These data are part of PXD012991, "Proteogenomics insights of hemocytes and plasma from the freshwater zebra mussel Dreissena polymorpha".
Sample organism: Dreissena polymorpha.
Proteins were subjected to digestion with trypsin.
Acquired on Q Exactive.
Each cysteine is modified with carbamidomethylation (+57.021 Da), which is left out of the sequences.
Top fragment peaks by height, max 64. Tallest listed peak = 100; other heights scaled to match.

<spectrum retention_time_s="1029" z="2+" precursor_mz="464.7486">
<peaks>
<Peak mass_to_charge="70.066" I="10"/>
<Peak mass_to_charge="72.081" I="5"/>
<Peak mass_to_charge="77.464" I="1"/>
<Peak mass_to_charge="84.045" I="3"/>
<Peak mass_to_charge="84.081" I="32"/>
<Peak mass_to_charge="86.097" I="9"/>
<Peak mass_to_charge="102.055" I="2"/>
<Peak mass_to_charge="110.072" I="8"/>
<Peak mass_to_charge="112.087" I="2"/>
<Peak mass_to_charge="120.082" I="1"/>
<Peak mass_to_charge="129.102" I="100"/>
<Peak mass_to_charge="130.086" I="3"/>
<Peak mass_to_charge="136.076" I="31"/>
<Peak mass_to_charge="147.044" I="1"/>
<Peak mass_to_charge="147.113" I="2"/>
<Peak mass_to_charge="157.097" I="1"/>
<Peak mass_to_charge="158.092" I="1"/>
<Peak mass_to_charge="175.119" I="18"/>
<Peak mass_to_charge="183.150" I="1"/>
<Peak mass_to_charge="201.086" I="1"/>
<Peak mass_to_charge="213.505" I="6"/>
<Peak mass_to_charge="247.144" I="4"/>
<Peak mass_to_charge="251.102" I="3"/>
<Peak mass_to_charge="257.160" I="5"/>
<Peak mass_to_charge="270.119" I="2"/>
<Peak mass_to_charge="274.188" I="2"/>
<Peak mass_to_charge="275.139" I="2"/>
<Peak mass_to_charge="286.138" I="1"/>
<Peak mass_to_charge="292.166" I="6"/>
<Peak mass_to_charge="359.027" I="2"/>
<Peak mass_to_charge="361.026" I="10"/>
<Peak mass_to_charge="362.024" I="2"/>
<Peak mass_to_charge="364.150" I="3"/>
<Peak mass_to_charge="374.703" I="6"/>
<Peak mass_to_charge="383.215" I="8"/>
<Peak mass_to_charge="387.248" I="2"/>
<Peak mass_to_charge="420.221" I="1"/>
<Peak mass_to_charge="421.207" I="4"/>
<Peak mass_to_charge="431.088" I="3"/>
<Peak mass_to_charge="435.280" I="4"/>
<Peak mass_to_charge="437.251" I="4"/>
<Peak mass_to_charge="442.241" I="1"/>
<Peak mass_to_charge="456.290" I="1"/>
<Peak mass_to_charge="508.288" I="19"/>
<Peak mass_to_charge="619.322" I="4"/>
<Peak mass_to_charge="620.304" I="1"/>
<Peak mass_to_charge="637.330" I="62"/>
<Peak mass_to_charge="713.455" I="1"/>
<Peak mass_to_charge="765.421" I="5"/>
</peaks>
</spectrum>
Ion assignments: 637.330 -> y5; 84.081 -> immonium K-NH3; 136.076 -> immonium Y; 508.288 -> y4; 175.119 -> y1; 383.215 -> y6^2+; 292.166 -> b2; 374.703 -> y6-NH3^2+; 765.421 -> y6; 257.160 -> y2-NH3; 72.081 -> immonium V; 437.251 -> y3; 619.322 -> y5-H2O; 421.207 -> b3; 84.045 -> immonium E-H2O; 364.150 -> int(EAY); 275.139 -> b2-NH3; 274.188 -> y2; 112.087 -> immonium R-NH3; 102.055 -> immonium E; 620.304 -> y5-NH3; 158.092 -> y1-NH3; 201.086 -> int(EA); 420.221 -> y3-NH3
Assignment: YKEAYVR (0.99)
Mods: none; Chemical formula: C43H65N11O12; Precursor error: +1.3 ppm; Bond coverage: 6 of 6; Neutral mass: 927.483 Da; Order not shown by the fragments: none